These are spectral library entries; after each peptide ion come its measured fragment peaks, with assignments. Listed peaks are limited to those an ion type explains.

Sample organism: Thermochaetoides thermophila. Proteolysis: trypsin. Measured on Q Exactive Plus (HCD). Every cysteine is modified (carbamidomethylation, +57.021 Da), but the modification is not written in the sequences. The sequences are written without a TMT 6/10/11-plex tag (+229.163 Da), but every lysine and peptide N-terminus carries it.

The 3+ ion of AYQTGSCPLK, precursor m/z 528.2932
- 133.043 = 19 immonium C(cam)
- 136.075 = 3 immonium Y
- 230.170 = 13 intact tag
- 293.709 = 20 y3(2+)
- 301.206 = 6 b1
- 373.725 = 4 y4(2+)
- 376.275 = 42 y1
- 464.270 = 13 b2
- 489.359 = 27 y2
- 564.333 = 4 a3
- 586.412 = 100 y3
- 592.329 = 28 b3
- 693.376 = 13 b4
- 746.442 = 7 y4
- 750.398 = 21 b5
- 809.435 = 8 a6
- 819.419 = 21 b6-H2O
- 837.430 = 21 b6
- 969.466 = 6 a7
- 979.449 = 3 b7-H2O
- 997.460 = 8 b7
ID confidence: high, 99%

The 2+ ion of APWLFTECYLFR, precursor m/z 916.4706
- 120.080 = 10 immonium F
- 136.075 = 10 immonium Y
- 159.091 = 6 immonium W
- 175.118 = 23 y1
- 230.170 = 95 intact tag
- 256.144 = 12 internal PW-CO
- 273.212 = 71 a1
- 284.138 = 24 internal PW
- 301.206 = 100 b1
- 305.160 = 8 y2-NH3
- 322.187 = 5 y2
- 397.222 = 12 internal PWL
- 398.259 = 6 b2
- 556.343 = 9 a3
- 584.339 = 17 b3
- 598.333 = 4 y4
- 669.429 = 7 a4
- 697.422 = 23 b4
- 758.364 = 18 y5
- 844.490 = 15 b5
- 887.407 = 7 y6
- 945.539 = 5 b6
- 988.454 = 18 y7
- 1074.579 = 9 b7
- 1135.521 = 37 y8
- 1234.610 = 7 b8
- 1248.605 = 25 y9
- 1434.684 = 8 y10
- 1435.687 = 9 y10 M+1
- 1531.737 = 29 y11
- 1532.740 = 32 y11 M+1
ID confidence: high, 99%